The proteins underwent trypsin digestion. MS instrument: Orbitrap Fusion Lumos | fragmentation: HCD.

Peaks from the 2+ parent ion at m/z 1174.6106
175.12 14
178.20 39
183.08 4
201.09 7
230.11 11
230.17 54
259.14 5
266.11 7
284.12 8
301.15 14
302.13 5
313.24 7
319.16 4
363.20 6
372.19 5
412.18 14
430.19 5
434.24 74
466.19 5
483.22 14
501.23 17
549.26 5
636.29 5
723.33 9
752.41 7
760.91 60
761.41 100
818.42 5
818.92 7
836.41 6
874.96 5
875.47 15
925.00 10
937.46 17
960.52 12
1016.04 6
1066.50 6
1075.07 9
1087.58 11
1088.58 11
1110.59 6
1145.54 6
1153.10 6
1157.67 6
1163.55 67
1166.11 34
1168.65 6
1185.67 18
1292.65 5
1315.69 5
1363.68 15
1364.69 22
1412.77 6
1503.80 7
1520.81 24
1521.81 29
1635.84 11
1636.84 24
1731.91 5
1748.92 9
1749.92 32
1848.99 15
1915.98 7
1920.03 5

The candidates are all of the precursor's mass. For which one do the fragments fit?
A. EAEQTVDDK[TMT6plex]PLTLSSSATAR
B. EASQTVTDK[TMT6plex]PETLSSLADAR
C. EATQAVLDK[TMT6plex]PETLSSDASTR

The answer is EATQAVLDK[TMT6plex]PETLSSDASTR, option C. b and y ions that find a matching peak: 2 for A, 2 for B and 21 for C.

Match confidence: confident
Assignments: {"175.12": "y1", "363.20": "y3", "434.24": "y4", "549.26": "y5", "636.29": "y6", "723.33": "y7", "836.41": "y8", "937.46": "y9", "1066.50": "y10", "1163.55": "y11", "1520.81": "y12", "760.91": "y12 2+", "1635.84": "y13", "818.42": "y13 2+", "1748.92": "y14", "874.96": "y14 2+", "201.09": "b2", "302.13": "b3", "430.19": "b4", "501.23": "b5", "1185.67": "b9", "259.14": "y2-NH3", "1145.54": "y11-H2O", "1731.91": "y14-NH3", "183.08": "b2-H2O", "284.12": "b3-H2O", "412.18": "b4-H2O", "483.22": "b5-H2O", "1157.67": "a9", "1166.11": "parent-NH3 2+", "230.11": "int(TQ)", "301.15": "int(ATQ)", "372.19": "int(ATQA)", "230.17": "whole tag", "761.41": "y12 2+ isotope", "818.92": "y13 2+ isotope", "1521.81": "y12 isotope"}